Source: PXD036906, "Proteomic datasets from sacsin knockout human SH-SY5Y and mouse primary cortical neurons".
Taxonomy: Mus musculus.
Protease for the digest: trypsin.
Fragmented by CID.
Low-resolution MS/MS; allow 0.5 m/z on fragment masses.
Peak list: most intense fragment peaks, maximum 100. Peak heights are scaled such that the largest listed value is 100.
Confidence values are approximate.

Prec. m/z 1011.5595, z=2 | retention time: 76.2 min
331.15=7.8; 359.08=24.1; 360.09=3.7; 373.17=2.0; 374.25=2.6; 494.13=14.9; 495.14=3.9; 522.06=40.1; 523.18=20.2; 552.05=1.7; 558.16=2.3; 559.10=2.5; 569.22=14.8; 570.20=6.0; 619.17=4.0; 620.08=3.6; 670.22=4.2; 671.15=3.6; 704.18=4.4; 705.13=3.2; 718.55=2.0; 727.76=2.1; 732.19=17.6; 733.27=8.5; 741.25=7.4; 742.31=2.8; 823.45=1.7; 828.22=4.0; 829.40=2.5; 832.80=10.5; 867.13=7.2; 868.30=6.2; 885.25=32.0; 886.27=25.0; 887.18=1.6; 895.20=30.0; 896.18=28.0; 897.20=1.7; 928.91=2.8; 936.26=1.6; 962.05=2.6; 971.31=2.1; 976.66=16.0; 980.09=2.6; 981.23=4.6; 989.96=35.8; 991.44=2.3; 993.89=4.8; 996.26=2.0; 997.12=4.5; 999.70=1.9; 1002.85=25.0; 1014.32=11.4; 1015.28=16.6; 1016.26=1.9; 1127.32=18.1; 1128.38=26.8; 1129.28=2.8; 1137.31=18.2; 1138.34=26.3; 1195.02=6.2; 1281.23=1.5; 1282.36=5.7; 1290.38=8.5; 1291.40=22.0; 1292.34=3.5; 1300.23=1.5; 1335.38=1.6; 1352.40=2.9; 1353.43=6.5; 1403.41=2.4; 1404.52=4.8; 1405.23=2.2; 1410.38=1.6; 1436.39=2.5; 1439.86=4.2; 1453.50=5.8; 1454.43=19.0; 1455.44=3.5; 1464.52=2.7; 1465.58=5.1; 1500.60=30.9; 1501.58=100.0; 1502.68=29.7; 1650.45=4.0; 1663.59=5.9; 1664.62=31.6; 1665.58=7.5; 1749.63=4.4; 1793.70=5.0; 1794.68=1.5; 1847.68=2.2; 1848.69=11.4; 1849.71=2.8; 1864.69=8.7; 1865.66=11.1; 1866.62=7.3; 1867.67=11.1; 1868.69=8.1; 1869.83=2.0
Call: (+229.16)-EYPLYIEGSATPVVVR
Probability: 99%
Competing matches: nothing close
PTMs: a TMT 6/10/11-plex tag on the N-terminus
Elemental formula: C91[13C]4H149N20[15N]O27
Bonds covered: 12 of 15
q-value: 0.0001
Protein match: FERM domain-containing protein 4A (Frmd4a, Q8BIE6)
Taxon: Mus musculus
Marked peaks:
ion	m/z
b2	522.06
y9	885.25
y14	1500.60
b5	895.20
b1	359.08
b7	1137.31
y11	1127.32
b4	732.19
a2	494.13
y5	569.22
y10	1014.32
y15^2	832.80
b4 iso1	733.27
y12	1290.38
a1	331.15
y7	741.25
y5 iso1	570.20
y15	1663.59
b11	1453.50
a4	704.18
y6	670.22
b3	619.17
y8	828.22
b1 iso1	360.09
b10	1352.40
y7 iso1	742.31
y8 iso1	829.40
b15	1847.68